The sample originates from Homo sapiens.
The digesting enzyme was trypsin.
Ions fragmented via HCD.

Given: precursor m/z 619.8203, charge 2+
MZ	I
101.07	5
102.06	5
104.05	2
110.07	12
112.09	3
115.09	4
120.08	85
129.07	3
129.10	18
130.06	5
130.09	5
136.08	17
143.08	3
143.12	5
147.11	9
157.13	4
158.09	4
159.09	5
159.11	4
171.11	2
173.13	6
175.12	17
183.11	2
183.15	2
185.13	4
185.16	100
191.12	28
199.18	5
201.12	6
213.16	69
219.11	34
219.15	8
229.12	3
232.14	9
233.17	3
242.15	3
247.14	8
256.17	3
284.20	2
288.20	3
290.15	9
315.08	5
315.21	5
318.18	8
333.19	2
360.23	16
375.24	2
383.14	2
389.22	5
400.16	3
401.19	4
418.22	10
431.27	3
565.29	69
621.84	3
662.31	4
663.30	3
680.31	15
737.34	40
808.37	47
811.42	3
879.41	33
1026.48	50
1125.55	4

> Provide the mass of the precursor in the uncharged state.
Multiplying (m/z − 1.00728) by 2 gives a neutral mass of 1237.626 Da.

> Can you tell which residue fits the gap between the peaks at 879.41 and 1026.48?
The gap equals 147.07 and corresponds to phenylalanine (F), which has a residue mass of 147.07.

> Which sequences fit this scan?
  IVFAAGN[Deamidated]FWGR (99%)

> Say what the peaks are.
175.12	y1
232.14	y2
418.22	y3
565.29	y4
680.31	y5
737.34	y6
808.37	y7
879.41	y8
1026.48	y9
1125.55	y10
213.16	b2
360.23	b3
431.27	b4
158.09	y1-NH3
401.19	y3-NH3
185.16	a2
101.07	internal AG-CO
115.09	internal AA-CO
129.07	internal AG
143.08	internal AA
191.12	internal FA-CO
219.11	internal FA
219.15	internal VF-CO
247.14	internal VF
290.15	internal FAA
318.18	internal VFA
389.22	internal VFAA
112.09	R-NH3 immonium
120.08	F immonium
159.09	W immonium

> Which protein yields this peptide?
Ornithine aminotransferase, mitochondrial (OAT, P04181), residues 170 to 180.

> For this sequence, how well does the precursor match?
The theoretical m/z is 619.8195, which gives an error of +1.3 ppm.